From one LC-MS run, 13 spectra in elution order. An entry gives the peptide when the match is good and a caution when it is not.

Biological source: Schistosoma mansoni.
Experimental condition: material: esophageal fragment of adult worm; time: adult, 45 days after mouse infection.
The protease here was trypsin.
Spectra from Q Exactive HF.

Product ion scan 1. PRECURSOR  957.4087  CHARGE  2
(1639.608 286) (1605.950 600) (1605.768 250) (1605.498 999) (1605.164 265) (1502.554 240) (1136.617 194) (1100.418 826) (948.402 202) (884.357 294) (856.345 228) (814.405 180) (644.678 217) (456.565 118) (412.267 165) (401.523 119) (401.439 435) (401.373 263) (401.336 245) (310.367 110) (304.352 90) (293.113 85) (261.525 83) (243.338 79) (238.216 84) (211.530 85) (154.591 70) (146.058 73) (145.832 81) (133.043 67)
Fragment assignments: y3 412.267, y7 814.405, b7 856.345, b9 1100.418, b13 1502.554, b14 1639.608, b15(2+) 884.357, a1 133.043, prec-H2O(2+) 948.402
ID: C(cam)KTEVTDEDGSEEHKK plus a sodium ion in place of a proton (+21.982 Da), site not determined
ID confidence: low, 40%
Competing matches: another sequence or form (low, 60%)

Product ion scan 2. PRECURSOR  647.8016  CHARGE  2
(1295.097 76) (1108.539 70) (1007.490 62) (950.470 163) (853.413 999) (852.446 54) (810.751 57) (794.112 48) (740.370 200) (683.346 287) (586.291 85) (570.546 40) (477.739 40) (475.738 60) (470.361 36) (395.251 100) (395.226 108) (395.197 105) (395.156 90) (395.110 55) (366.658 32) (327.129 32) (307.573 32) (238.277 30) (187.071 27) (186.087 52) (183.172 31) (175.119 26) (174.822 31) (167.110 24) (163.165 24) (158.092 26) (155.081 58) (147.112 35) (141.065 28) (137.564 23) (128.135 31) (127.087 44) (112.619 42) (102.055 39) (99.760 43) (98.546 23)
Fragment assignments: y1 175.119, y6 586.291, y7 683.346, y8 740.370, y9 853.413, y10 950.470, y10(2+) 475.738, y11 1007.490, y12 1108.539, b2 187.071, y1-NH3 158.092, b4-H2O 327.129, internal GP-CO 127.087, internal GP 155.081, immonium E 102.055
ID: GETGPP(ox)GPP(ox)GPSGR
ID confidence: medium, 70%
Competing matches: another sequence or form (very low, 30%)

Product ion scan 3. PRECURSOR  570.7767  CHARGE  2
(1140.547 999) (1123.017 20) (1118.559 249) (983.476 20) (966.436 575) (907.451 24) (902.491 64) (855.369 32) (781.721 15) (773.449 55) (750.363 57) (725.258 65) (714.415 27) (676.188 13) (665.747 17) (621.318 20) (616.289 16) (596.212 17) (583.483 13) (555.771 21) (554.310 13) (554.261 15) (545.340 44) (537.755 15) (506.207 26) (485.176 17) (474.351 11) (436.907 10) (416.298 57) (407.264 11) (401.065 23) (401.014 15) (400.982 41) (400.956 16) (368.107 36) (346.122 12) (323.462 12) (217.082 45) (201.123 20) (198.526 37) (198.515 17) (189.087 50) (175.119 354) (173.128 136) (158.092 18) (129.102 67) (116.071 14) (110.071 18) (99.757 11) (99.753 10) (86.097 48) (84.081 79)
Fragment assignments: y1 175.119, y3 416.298, y4 545.340, y6 773.449, y7 902.491, b3 368.107, b5 596.212, b6 725.258, b8 966.436, y1-NH3 158.092, prec 1140.547, immonium K-NH3 84.081, immonium L/I 86.097
ID: SEEVEELKR with a sodium ion in place of a proton (+21.982 Da); the site is not settled
ID confidence: fairly high, 90%
Competing matches: nothing close

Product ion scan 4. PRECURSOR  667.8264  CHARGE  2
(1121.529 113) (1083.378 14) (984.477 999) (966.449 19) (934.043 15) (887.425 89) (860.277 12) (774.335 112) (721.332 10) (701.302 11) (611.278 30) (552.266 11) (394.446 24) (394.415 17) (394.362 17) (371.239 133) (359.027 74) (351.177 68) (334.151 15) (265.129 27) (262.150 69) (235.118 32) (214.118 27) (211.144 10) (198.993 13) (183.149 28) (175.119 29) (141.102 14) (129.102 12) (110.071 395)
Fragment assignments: y1 175.119, y2 262.150, y5 611.278, y6 774.335, y8 984.477, y9 1121.529, b2 214.118, b3 351.177, y9-H2O(2+) 552.266, internal PI-CO 183.149, internal PI 211.144, internal HP 235.118, immonium H 110.071
ID: (cam)-GVHPIYYGESR
ID confidence: medium, 70%
Competing matches: another sequence or form (very low, 30%)

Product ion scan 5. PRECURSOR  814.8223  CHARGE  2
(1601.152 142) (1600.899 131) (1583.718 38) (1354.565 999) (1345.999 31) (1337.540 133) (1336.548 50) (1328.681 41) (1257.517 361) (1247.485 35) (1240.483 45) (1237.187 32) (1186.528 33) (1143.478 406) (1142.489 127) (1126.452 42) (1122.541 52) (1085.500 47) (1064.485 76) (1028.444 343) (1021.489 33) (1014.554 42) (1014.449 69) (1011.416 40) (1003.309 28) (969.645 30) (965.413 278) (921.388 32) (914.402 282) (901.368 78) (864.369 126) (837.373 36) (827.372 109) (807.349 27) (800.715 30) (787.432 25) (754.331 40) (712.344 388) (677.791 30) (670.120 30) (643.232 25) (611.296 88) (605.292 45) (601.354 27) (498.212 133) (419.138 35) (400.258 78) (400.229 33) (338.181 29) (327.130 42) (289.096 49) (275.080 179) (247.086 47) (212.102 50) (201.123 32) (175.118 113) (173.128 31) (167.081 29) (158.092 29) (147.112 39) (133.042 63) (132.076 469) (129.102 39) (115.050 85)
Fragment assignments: y1 175.118, y2 338.181, y3 498.212, y4 611.296, y5 712.344, y6 827.372, y7 914.402, y8 1028.444, y9 1143.478, y10 1257.517, y11 1354.565, y11(2+) 677.791, b2 275.080, y1-NH3 158.092, y8-NH3 1011.416, y9-NH3 1126.452, y10-NH3 1240.483, y11-H2O 1336.548, y11-NH3 1337.540, a2 247.086, internal PN 212.102, internal PNN(deam) 327.130, internal PNN(deam)NSD 643.232, immonium C(cam) 133.042
ID: NC(cam)PNN(deam)NSDTLC(cam)YR
ID confidence: medium, 75%
Competing matches: NC(cam)PN(deam)NNSDTLC(cam)YR (very low, 20%)
The doubt is over which residue is modified.

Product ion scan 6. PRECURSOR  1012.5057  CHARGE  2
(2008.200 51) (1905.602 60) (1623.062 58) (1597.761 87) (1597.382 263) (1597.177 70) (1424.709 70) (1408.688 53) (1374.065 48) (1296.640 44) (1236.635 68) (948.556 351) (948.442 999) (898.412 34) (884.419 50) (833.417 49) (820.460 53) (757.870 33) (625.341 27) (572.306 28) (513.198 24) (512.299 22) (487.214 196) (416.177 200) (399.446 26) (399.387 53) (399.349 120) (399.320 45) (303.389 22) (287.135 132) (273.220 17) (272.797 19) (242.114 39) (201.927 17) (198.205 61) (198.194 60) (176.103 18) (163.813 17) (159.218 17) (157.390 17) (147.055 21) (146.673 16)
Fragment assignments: y5 625.341, y11 1296.640, y12 1424.709, b2 287.135, b3 416.177, b4 487.214
ID: (cam)-TQEALQAEEDKVNHLNK
ID confidence: low, 40%
Competing matches: another sequence or form (low, 60%)

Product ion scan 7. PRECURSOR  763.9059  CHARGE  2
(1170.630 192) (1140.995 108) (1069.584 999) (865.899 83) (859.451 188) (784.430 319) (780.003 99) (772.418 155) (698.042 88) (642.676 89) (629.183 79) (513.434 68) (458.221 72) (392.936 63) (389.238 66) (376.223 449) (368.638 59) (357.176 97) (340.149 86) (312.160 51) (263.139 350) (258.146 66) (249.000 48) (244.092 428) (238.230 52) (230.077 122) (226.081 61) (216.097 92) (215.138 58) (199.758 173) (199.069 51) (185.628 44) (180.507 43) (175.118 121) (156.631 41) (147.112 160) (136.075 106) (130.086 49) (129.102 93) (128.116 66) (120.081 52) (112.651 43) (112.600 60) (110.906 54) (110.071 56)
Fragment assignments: y1 147.112, y7 772.418, y8 859.451, y10 1069.584, y11 1170.630, b2 244.092, b3 357.176, b4 458.221, y1-H2O 129.102, y1-NH3 130.086, b2-H2O 226.081, b3-NH3 340.149, a2 216.097, internal IT 215.138
ID: NEITPLSPDKN(deam)GLK
ID confidence: medium, 75%
Competing matches: another sequence or form (very low, 25%)

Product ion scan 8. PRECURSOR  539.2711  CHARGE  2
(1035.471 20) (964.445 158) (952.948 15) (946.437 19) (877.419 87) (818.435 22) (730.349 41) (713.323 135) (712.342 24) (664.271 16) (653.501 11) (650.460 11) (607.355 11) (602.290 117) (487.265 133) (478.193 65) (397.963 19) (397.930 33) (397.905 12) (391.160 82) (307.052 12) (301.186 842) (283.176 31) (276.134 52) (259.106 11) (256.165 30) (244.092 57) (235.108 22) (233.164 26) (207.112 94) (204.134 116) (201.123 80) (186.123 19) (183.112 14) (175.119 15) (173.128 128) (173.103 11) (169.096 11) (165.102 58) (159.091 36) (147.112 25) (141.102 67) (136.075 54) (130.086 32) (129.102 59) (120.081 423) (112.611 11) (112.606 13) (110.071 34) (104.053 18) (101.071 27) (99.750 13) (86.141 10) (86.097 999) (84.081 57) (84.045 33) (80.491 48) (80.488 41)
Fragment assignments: none made
ID: no confident match

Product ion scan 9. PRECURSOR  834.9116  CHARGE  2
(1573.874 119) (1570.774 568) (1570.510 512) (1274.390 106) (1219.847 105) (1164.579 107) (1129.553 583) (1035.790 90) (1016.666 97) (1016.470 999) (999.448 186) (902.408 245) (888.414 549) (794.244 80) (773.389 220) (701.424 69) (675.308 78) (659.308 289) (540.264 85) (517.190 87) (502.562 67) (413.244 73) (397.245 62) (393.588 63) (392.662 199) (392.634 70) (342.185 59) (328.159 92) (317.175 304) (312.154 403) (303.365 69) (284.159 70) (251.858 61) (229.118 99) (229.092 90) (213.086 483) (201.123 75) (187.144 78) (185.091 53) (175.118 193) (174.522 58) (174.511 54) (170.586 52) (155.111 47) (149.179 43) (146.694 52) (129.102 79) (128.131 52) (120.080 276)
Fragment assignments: y1 175.118, y6 773.389, y7 888.414, y8 1016.470, y9 1129.553, b2 229.118, b5 540.264, y8-NH3 999.448, a2 201.123, internal PDV 312.154
ID: DLPDVIQN(deam)ELNNQR
ID confidence: fairly high, 85%
Competing matches: another sequence or form (very low, 15%)
Monoisotopic mass: 1667.8115 Da
Error: -1.7 ppm

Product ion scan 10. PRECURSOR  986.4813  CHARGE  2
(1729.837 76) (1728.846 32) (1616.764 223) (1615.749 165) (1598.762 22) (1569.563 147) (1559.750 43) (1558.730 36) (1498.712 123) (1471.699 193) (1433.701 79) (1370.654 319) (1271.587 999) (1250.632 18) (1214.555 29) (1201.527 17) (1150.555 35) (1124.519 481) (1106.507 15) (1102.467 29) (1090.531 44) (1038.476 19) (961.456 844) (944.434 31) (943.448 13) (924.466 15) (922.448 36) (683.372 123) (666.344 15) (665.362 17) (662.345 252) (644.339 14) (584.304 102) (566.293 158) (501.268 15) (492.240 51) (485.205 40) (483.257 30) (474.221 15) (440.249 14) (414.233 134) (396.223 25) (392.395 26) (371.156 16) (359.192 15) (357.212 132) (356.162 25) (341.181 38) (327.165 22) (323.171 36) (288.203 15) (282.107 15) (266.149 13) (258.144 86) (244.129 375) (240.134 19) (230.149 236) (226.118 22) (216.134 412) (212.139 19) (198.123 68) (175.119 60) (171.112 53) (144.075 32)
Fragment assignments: y1 175.119, y4 492.240, y6 662.345, y9 961.456, y10 1124.519, y11 1271.587, y12 1370.654, y13 1471.699, y14 1558.730, y15 1615.749, y16 1728.846, b2 244.129, b3 357.212, b4 414.233, b5 501.268, y6-H2O 644.339, y9-H2O 943.448, y9-NH3 944.434, y10-H2O 1106.507, b2-H2O 226.118, b4-H2O 396.223, b5-H2O 483.257, b6-H2O 584.304, b7-H2O 683.372, a2 216.134, internal IG 171.112, internal IGS-H2O 240.134, internal IGS 258.144, internal IGST 359.192, internal PSDA 371.156, y15 iso1 1616.764
ID: (cam)-SVIGSTVFYPSDAVSTER
ID confidence: medium, 70%
Competing matches: another sequence or form (very low, 30%)

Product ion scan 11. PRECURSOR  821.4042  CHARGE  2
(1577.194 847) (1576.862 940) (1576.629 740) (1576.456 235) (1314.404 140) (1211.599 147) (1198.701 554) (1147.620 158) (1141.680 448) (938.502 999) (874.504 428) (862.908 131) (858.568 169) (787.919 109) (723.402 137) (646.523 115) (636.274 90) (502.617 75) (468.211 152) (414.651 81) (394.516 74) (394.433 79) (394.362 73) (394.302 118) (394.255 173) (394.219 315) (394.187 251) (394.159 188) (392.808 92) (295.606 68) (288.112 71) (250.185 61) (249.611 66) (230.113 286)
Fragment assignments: y4 468.211, y8 938.502, y10 1211.599, b3 230.113, y8-CH4SO 874.504, y10-CH4SO 1147.620
ID: SAAAEC(cam)LPFLLSSM(ox)K at M+1
ID confidence: medium, 75%
Competing matches: another sequence or form (very low, 25%)

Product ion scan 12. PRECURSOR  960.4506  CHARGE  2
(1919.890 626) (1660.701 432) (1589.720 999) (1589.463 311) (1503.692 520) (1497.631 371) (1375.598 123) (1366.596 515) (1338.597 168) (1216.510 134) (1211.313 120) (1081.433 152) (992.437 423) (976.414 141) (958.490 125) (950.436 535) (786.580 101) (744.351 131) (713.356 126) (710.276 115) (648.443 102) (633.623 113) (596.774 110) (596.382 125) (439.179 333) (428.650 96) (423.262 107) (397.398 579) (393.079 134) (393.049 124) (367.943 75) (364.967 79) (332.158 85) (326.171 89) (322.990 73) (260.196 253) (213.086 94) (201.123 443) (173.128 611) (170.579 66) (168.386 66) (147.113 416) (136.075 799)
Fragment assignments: none made
ID: unassigned

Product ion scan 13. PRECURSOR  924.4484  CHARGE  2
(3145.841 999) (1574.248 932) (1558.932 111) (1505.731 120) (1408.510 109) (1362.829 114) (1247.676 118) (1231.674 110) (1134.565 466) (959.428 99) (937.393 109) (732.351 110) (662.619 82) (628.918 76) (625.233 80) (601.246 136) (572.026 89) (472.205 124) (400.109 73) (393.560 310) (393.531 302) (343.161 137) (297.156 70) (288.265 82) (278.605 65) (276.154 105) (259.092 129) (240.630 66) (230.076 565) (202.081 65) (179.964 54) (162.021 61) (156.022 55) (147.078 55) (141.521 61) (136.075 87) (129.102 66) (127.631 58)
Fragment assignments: y2 276.154, y10 1134.565, y13 1505.731, b2 230.076, b3 343.161, b4 472.205, b5 601.246, a2 202.081
ID: (cam)-DGIEELPDLTDFAVKE
ID confidence: very low, 35%
Competing matches: another sequence or form (medium, 65%)